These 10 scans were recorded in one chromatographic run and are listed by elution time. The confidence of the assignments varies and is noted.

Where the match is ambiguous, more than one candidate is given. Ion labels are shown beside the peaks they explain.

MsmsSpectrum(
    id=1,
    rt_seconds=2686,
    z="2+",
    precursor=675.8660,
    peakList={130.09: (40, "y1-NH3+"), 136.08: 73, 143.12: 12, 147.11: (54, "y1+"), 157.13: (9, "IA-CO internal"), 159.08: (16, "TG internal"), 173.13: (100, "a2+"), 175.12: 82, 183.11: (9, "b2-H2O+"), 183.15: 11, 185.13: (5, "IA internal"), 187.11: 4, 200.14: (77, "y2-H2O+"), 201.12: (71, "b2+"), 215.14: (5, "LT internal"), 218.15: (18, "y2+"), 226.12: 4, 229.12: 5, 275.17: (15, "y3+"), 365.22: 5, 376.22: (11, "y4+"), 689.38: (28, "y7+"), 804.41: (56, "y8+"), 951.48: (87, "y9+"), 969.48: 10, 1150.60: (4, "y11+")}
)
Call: SIAKFDQ(+0.98)ALTGAK
Conf.: 95%
Calculated mass: 1349.7191 Da
Intensity explained: 75%
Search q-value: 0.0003

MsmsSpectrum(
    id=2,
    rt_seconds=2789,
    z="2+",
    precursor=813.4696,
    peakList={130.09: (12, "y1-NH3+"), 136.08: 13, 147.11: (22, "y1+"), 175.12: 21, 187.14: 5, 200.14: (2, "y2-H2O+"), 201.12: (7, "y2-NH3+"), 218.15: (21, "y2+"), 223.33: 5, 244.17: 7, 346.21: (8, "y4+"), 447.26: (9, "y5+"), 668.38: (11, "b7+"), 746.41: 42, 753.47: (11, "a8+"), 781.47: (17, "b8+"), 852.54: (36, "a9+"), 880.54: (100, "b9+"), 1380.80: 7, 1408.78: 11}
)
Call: ARAAALNIVPNSTGAAK picked at isotope +1
Conf.: 90%
Calculated mass: 1623.9057 Da
Intensity explained: 70%
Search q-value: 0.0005

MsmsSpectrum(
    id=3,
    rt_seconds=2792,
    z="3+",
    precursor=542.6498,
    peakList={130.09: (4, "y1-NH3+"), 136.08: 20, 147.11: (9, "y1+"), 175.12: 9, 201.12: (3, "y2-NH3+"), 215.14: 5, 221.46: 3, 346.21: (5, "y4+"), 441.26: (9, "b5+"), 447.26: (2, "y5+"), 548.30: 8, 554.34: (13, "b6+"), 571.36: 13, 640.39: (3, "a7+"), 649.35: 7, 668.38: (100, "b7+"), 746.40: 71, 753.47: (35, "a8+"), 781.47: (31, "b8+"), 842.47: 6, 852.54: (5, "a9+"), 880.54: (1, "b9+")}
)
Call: ARAAALNIVPNSTGAAK picked at isotope +1
Conf.: 90%
Calculated mass: 1623.9057 Da
Intensity explained: 61%
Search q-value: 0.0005

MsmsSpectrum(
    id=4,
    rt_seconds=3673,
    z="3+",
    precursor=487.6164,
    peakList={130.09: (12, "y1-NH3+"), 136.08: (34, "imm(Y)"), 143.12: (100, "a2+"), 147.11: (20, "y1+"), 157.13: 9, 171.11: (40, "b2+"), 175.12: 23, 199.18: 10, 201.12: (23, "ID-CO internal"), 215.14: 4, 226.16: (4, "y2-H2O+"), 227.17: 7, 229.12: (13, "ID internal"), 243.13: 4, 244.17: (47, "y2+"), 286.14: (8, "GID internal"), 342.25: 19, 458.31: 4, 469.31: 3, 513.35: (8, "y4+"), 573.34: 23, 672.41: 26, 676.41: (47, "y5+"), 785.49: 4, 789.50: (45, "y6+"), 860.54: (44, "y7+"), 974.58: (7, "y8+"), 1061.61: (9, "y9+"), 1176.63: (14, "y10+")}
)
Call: IGIDSNALYRLPK picked at isotope +1
Conf.: 99%
Calculated mass: 1458.8195 Da
Intensity explained: 78%
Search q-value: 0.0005

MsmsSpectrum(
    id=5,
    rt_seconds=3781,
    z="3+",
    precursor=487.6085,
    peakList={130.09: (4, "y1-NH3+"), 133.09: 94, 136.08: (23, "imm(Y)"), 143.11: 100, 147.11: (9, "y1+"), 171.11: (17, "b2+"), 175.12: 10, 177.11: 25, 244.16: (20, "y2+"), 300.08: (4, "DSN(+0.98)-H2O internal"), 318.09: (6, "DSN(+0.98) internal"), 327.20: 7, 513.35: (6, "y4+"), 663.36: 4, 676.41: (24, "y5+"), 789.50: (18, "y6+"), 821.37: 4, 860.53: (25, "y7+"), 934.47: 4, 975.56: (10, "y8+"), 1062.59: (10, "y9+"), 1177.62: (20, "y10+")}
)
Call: IGIDSN(+0.98)ALYRLPK
Conf.: 99%
Calculated mass: 1459.8035 Da
Intensity explained: 44%
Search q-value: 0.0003

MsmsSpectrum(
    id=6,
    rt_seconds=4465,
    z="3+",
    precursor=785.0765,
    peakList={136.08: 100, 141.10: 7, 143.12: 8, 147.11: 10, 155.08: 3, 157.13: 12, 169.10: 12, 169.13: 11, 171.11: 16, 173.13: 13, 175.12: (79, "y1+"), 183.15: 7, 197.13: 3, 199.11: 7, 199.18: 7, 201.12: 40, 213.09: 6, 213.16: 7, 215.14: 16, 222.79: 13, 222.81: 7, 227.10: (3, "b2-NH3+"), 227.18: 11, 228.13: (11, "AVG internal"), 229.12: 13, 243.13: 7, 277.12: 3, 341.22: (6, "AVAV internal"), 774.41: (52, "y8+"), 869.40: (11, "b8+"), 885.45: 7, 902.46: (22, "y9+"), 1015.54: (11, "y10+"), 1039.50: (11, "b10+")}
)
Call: KDVNPDEAVAVGAAIQGEVLSGGR picked at isotope +1
Conf.: 90%
Calculated mass: 2351.2081 Da
Intensity explained: 37%
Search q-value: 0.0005

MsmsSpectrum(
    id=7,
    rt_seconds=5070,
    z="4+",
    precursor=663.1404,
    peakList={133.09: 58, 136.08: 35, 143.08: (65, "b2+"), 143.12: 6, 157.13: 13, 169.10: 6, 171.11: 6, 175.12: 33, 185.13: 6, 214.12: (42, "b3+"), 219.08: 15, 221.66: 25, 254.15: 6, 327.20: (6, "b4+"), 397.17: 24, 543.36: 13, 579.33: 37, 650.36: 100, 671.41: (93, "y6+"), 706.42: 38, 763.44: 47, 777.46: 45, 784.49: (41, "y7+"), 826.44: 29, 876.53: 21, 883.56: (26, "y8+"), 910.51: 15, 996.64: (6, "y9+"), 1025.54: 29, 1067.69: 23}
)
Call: AAALN(+0.98)IVPTSTGAARAVSLVLPELKGK picked at isotope +1
Conf.: 85%
Competing matches: AAALNIVPTSTGAARAVSLVLPELKGK picked at isotope +2 [5%]
Deamidation and a 13C precursor both add about 1 Da.
Calculated mass: 2647.5273 Da
Intensity explained: 31%

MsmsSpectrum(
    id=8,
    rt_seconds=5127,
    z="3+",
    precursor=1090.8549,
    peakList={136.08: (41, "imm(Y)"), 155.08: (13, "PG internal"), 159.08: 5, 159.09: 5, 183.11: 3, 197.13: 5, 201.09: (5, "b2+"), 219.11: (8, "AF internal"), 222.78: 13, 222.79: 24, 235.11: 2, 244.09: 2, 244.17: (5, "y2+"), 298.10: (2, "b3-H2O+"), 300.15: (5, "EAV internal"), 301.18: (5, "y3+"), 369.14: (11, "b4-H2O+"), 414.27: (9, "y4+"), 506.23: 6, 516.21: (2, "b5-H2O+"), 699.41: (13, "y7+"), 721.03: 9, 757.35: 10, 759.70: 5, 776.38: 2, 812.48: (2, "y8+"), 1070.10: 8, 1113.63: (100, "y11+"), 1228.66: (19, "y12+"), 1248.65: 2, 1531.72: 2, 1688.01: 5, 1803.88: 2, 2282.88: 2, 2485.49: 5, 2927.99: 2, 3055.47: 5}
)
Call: EAN(+0.98)AFADYTEVKDTEGEAVDPGFLGLDIGPK picked at isotope +1
Conf.: 90%
Calculated mass: 3268.5299 Da
Intensity explained: 66%

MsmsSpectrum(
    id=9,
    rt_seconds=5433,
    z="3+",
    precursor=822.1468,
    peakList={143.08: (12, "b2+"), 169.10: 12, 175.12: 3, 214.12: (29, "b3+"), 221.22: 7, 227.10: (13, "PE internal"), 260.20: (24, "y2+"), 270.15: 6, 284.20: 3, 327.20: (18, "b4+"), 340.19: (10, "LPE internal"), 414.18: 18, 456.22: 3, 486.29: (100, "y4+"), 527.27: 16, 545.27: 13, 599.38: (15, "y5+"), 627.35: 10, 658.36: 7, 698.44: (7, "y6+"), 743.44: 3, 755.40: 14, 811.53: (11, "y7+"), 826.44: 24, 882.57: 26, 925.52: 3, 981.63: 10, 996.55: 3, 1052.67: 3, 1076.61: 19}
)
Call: AAALN(+0.98)IVPTSTGAARAVSLVLPELK picked at isotope +1
Conf.: 75%
Competing matches: AAALNIVPTSTGAARAVSLVLPELK picked at isotope +2 [15%]
Deamidation and a 13C precursor both add about 1 Da.

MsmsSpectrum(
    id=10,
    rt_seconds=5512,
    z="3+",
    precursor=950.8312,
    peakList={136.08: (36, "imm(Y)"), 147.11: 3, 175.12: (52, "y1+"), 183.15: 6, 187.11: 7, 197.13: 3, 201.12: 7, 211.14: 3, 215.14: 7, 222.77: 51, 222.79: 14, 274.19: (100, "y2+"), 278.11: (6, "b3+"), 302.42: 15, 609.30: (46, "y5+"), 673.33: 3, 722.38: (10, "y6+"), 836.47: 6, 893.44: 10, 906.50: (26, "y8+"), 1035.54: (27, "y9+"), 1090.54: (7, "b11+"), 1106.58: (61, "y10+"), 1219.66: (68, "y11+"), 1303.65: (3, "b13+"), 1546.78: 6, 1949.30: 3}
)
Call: YGGLGTQKAVDNVNNVIAEAIIGYDVR picked at isotope +1
Conf.: 85%
Competing matches: something else [15%]
Calculated mass: 2848.4719 Da
Intensity explained: 76%
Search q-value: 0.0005

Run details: Proteins were cut into peptides with trypsin. The peptides were measured on Q Exactive.